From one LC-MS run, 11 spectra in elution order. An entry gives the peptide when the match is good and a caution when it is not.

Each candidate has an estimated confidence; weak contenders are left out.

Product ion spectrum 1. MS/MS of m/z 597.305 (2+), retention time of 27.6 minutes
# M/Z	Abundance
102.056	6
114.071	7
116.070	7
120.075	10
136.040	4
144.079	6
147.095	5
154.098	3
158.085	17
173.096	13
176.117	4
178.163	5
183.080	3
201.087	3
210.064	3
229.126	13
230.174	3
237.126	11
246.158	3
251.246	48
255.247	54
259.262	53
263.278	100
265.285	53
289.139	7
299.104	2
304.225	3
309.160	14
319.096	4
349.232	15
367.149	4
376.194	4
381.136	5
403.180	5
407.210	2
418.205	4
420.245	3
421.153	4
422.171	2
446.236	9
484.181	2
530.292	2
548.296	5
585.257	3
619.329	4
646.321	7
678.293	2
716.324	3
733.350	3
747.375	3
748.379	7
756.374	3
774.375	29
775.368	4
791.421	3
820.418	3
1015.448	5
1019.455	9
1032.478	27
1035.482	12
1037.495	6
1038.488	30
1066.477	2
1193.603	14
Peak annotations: 102.06 Imm-E, 229.13 y2-17, 246.16 y2, 420.25 b1, 446.24 y4, 530.29 b2-18, 548.30 b2, 619.33 b3, 646.32 y6, 748.38 b4, 756.37 y7-18, 774.38 y7, 1193.60 parent
Suggested sequence: [TMTpro]-DQAEAEAR (90%)

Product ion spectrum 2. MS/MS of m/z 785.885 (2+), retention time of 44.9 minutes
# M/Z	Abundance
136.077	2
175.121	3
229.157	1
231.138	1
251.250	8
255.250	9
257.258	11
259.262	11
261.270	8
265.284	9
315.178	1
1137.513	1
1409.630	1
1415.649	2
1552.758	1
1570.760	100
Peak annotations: 136.08 Imm-Y, 175.12 y1, 1137.51 y11, 1570.76 parent
Suggested sequence: [TMTpro]-ESGGPTSSPEYR (60%)

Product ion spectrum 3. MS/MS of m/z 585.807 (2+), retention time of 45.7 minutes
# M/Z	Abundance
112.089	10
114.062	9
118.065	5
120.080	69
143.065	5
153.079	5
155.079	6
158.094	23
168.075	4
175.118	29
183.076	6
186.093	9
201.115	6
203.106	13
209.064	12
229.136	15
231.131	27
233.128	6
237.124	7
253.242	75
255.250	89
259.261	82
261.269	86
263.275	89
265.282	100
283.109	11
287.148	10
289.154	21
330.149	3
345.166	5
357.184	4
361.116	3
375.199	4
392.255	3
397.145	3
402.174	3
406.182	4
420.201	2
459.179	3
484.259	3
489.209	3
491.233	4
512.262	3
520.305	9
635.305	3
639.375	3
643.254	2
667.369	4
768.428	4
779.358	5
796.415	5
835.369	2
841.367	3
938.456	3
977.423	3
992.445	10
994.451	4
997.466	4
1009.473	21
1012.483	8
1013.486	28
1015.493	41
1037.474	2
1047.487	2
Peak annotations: 120.08 Imm-F, 158.09 y1-17, 175.12 y1, 357.18 y3-18, 375.20 y3, 520.31 b2, 639.38 a3, 667.37 b3, 779.36 y6, 796.42 b4
Suggested sequence: [TMTpro]-SQFEEAR (90%)

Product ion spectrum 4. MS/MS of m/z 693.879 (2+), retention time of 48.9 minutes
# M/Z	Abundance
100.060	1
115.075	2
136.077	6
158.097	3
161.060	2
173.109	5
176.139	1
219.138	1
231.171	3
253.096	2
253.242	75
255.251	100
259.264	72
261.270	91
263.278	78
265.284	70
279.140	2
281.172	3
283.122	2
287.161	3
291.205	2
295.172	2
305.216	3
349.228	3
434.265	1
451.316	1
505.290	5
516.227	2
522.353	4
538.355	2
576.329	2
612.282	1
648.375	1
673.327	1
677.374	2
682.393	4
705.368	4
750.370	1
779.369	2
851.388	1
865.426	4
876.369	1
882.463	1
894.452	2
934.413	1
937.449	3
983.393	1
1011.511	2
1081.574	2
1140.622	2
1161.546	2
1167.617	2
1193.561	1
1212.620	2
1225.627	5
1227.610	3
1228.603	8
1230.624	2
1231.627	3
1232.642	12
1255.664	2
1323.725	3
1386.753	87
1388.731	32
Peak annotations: 451.32 y1, 505.29 b2, 522.35 y2, 576.33 b3, 677.37 a4, 682.39 y3, 705.37 b4, 865.43 y5-17, 882.46 y5, 1011.51 y6, 1386.75 parent
Suggested sequence: [TMTpro]-AEAEC[Carbamidomethyl]AK[TMTpro] (90%)

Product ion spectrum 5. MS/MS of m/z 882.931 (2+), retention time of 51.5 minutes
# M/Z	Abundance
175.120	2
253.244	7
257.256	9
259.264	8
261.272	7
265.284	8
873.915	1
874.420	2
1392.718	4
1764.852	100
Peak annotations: 175.12 y1, 873.92 parent-18^2, 874.42 parent-17^2, 1392.72 y9, 1764.85 parent
Suggested sequence: [Acetyl]-SQDQGEK[TMTpro]ENPMR (60%)

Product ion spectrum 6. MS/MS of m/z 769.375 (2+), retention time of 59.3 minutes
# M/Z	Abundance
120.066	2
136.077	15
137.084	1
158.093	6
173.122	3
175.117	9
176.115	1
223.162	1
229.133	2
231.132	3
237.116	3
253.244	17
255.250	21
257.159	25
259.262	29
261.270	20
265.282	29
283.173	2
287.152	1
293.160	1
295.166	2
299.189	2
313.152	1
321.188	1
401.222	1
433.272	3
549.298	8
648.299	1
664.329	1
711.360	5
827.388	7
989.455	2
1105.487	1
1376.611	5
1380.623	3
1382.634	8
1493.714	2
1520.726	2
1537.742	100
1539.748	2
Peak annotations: 136.08 Imm-Y, 158.09 y1-17, 175.12 y1, 257.16 y2-17, 433.27 b1, 549.30 y5, 664.33 y6, 711.36 b3, 827.39 y7, 989.46 b5, 1105.49 y9, 1537.74 parent
Suggested sequence: [TMTpro]-QYDYDSSTVR (99%)

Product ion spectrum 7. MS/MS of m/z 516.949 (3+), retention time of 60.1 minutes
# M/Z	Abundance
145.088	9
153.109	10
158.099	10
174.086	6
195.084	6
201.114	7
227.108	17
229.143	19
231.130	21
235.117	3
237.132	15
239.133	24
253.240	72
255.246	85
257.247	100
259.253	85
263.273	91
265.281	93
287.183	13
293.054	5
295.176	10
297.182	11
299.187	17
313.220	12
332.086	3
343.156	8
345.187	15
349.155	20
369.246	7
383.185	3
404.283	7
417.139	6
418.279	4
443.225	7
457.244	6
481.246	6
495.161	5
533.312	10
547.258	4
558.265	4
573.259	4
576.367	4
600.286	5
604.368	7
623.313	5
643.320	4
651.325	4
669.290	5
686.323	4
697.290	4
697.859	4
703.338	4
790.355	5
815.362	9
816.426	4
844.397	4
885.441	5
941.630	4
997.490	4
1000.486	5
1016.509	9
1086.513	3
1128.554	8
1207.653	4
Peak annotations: 404.28 b1, 558.27 y4-17, 576.37 a3, 604.37 b3, 686.32 y5-17, 703.34 y5, 815.36 y6-17, 1016.51 y8
Suggested sequence: [TMTpro]-VEALEQDRER (90%)

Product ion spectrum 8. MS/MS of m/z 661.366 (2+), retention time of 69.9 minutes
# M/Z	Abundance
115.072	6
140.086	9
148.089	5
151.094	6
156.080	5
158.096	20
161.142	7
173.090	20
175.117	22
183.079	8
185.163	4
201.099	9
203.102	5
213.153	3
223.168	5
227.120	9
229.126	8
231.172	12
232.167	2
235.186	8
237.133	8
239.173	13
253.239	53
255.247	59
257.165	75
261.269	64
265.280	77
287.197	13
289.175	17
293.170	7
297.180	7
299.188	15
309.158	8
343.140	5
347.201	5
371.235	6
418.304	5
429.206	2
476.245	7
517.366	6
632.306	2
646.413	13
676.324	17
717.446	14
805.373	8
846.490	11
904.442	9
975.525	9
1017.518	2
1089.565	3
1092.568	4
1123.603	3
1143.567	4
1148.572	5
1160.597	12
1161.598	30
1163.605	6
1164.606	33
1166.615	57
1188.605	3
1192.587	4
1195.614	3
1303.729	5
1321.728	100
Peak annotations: 175.12 y1, 229.13 y2-17, 347.20 y3, 418.30 b1, 476.25 y4, 517.37 b2, 646.41 b3, 676.32 y6, 717.45 b4, 805.37 y7, 846.49 b5, 904.44 y8, 975.53 b6, 1321.73 parent
Suggested sequence: [TMTpro]-LVEAEETAR (90%)

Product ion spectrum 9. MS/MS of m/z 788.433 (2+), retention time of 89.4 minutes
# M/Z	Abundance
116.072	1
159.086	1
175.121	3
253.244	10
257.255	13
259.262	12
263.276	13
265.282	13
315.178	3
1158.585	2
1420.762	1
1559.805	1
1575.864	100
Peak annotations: 175.12 y1, 1158.59 y9, 1575.86 parent
Suggested sequence: [TMTpro]-LLQQENEELR (60%)

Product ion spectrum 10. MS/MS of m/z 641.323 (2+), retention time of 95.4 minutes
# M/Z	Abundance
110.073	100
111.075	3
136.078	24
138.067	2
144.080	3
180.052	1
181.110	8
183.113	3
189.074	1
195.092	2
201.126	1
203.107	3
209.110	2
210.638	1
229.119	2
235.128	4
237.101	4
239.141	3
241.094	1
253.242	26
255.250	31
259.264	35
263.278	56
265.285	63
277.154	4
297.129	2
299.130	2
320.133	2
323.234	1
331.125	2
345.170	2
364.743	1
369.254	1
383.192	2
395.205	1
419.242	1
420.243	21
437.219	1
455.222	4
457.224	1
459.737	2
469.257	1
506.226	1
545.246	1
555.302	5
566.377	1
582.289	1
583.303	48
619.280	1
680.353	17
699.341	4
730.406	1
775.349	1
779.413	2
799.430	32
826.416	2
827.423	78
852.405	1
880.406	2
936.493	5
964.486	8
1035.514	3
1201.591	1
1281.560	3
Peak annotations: 110.07 Imm-H, 111.08 Imm-H M+1, 136.08 Imm-Y, 229.12 y2-18, 420.24 b1, 437.22 y4-18, 455.22 y4, 545.25 int. YPFH, 555.30 a2, 583.30 b2, 680.35 b3, 699.34 y6, 799.43 a4, 827.42 b4, 964.49 b5, 1035.51 b6
Suggested sequence: [TMTpro]-DYPFHAEV (98%)

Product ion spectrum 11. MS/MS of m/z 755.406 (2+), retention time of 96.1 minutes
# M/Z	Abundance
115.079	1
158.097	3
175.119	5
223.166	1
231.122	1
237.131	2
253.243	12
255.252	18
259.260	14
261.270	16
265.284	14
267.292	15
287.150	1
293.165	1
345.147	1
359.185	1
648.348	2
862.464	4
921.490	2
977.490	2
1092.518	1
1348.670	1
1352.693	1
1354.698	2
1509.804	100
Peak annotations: 175.12 y1, 648.35 b3, 862.46 y8, 921.49 b6, 977.49 y9, 1092.52 y10, 1509.80 parent
Suggested sequence: [TMTpro]-LDDSSVLEATR (90%)

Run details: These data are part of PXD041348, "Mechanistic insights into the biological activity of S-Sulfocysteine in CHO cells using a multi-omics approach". In terms of species, the sample is from Cricetulus griseus. Conditions of this sample: run type: fraction series; strain: CHO-K1 GS; material: cells; extract: tryptic peptides, high pH reversed-phase fraction; fraction: fraction 1. Protease for the digest: trypsin. The instrument in this experiment was timsTOF Pro.